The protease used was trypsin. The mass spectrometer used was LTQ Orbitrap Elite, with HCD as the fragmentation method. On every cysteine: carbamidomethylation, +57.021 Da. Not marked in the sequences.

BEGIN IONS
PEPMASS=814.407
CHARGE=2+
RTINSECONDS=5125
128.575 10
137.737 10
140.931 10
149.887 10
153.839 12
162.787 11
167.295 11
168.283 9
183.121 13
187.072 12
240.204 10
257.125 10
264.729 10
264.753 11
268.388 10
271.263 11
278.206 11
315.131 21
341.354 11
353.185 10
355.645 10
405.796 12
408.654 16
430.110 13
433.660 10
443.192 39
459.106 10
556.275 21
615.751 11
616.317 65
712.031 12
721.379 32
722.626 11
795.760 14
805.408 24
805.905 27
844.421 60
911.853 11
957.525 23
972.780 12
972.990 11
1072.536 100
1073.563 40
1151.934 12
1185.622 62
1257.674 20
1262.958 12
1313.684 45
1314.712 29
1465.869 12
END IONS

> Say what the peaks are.
187.072 is b2; 257.125 is QGA internal; 315.131 is b3; 443.192 is b5; 556.275 is b6; 616.317 is y6; 721.379 is y13++; 805.408 is parent-H2O++; 805.905 is parent-NH3++; 844.421 is y7; 957.525 is y8; 1072.536 is y9; 1185.622 is y10; 1313.684 is y12

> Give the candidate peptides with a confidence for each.
GEQGAIDIK[Succinyl]GGNVNR
Confidence in the match: firm

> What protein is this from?
Small ribosomal subunit protein mS35 (RSM24, Q03976), residues 111 to 125.

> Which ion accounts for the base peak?
The ion y9 gives the peak at m/z 1072.536; it corresponds to the last 9 residues (DIKGGNVNR), charge 1+.

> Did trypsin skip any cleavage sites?
It has none.